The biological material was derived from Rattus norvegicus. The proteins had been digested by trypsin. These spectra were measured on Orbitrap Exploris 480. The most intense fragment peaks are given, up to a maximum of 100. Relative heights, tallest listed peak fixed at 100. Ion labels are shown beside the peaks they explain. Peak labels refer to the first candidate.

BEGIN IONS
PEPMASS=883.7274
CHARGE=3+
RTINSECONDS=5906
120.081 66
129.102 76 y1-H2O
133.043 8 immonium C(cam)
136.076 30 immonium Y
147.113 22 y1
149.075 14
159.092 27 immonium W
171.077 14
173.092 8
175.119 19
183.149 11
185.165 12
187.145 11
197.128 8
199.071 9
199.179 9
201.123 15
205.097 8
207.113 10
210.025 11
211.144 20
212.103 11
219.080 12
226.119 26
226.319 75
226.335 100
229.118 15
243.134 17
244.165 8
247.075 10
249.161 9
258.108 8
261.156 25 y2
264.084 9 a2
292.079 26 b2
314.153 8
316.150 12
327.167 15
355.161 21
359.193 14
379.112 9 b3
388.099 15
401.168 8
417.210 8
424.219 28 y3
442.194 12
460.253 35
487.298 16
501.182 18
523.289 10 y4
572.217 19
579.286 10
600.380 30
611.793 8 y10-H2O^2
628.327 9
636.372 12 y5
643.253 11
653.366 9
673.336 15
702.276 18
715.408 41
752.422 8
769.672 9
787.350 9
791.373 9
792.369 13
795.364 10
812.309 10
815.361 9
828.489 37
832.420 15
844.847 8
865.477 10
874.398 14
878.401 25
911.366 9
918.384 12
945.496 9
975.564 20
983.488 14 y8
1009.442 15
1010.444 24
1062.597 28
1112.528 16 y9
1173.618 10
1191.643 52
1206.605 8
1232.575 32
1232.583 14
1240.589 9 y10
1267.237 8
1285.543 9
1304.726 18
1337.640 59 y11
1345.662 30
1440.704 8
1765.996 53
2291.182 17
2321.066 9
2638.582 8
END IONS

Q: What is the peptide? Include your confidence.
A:
1. MC[Carbamidomethyl]SWSLDMLSTPQESMELVYNK | confident
Further peaks fit a co-eluting peptide: KTEPATGFIDGDLIESFLDISRPK, 3+, precursor 883.80. Ions: 244.165: y2, 359.193: b3, 487.298: y4, 600.380: y5, 628.327: b6, 715.408: y6, 828.489: y7, 832.420: b8, 975.564: y8, 1062.597: y9, 1191.643: y10, 1232.583: b12, 1304.726: y11, 1345.662: b13, 2291.182: y21